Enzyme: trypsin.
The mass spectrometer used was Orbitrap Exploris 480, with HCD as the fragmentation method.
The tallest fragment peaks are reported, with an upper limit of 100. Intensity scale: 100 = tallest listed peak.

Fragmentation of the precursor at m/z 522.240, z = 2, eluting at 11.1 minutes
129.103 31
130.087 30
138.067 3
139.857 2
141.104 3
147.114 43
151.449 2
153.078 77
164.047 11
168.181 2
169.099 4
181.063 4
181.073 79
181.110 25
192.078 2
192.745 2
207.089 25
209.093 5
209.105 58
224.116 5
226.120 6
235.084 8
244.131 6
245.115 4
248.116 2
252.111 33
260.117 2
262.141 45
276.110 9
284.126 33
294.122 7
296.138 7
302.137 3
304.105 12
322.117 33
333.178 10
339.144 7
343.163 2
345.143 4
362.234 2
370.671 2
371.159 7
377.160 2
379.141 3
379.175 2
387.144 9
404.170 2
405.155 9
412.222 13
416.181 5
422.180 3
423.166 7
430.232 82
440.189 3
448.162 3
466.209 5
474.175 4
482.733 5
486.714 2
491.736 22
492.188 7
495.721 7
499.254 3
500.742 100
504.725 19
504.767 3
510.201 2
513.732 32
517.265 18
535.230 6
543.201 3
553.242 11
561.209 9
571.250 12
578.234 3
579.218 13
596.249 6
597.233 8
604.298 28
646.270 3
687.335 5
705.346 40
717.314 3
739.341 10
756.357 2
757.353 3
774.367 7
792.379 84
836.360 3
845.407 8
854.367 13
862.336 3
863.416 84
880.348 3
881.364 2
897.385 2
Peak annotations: 147.114 -> y1, 262.141 -> y2, 333.178 -> y3, 430.232 -> y4, 517.265 -> y5, 604.298 -> y6, 705.346 -> y7, 792.379 -> y8, 863.416 -> y9, 181.073 -> b1, 252.111 -> b2, 339.144 -> b3, 440.189 -> b4, 129.103 -> y1-H2O, 130.087 -> y1-NH3, 244.131 -> y2-H2O, 245.115 -> y2-NH3, 412.222 -> y4-H2O, 499.254 -> y5-H2O, 687.335 -> y7-H2O, 774.367 -> y8-H2O, 845.407 -> y9-H2O, 422.180 -> b4-H2O, 596.249 -> b6-H2O, 153.078 -> a1, 224.116 -> a2, 513.732 -> precursor-NH3^2, 141.104 -> internal PA-CO, 169.099 -> internal PA, 284.126 -> internal PAD, 343.163 -> internal SSPA, 371.159 -> internal SPAD
Putative IDs:
  [Carbamyl]-HASTSSPADK	90%
Theoretical neutral mass: 1042.4680 Da | Share of listed intensity explained: 60% | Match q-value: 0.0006